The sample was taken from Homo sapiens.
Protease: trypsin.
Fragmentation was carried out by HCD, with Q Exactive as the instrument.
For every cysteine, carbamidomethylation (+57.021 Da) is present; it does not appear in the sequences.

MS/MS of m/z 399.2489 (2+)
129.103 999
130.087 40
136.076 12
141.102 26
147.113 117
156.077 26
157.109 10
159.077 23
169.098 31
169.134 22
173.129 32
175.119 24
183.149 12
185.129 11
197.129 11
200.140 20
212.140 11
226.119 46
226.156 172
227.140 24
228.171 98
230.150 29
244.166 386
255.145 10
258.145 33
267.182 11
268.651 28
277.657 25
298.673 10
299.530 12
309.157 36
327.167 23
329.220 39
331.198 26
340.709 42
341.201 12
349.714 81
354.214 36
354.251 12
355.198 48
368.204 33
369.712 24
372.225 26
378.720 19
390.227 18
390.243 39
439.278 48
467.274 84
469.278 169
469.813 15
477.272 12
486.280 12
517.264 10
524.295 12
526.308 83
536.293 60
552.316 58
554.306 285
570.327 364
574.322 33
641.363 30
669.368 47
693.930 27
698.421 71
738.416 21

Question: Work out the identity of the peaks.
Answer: 129.103 (y(1)-H2O) | 244.166 (y(2)) | 570.327 (y(5)) | 226.156 (y(2)-H2O) | 469.278 (y(4)) | 147.113 (y(1)) | 228.171 (b(2)) | 349.714 (y(6) 2+) | 698.421 (y(6)) | 552.316 (y(5)-H2O) | 355.198 (y(3)-NH3) | 340.709 (y(6)-H2O 2+) | 130.087 (y(1)-NH3) | 390.243 (p-H2O 2+) | 329.220 (b(3)) | 309.157 (internal TPQ-H2O) | 354.214 (y(3)-H2O) | 372.225 (y(3)) | 227.140 (y(2)-NH3) | 327.167 (internal TPQ) | 341.201 (y(6)-NH3 2+)

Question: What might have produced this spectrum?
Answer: VKTPQPK - secure

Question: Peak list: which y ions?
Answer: y1, y2, y3, y4, y5 and y6.

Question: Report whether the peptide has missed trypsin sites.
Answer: The chain stayed uncut after K2, which makes 1.

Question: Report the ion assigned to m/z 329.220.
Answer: Assignment for m/z 329.220: b(3), i.e. the first 3 residues (VKT), charge 1+.

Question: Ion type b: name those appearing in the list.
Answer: b2 and b3.